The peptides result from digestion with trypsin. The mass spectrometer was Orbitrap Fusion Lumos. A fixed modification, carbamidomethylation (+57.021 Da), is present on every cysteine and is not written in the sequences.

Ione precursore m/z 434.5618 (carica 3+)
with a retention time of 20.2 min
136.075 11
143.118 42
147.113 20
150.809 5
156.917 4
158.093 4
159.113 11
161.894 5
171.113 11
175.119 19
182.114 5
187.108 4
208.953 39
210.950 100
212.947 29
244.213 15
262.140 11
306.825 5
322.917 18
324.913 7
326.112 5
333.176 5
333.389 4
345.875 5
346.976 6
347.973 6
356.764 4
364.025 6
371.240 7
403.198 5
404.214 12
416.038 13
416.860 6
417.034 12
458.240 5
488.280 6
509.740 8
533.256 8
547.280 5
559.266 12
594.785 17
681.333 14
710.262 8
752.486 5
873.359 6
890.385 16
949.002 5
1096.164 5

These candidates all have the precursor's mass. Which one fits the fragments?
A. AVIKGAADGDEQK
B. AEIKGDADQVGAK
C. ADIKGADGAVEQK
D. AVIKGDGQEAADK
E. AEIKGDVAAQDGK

D fits best. Matched ions (b and y): 5 for A, 1 for B, 2 for C, 8 for D and 1 for E.

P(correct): 0.99
What each peak is: a2 at 143.12; y1 at 147.11; y9 at 890.39; y4 at 404.21; y2 at 262.14; b2 at 171.11; y10^2 at 509.74; y5 at 533.26; y9-NH3 at 873.36; y3 at 333.18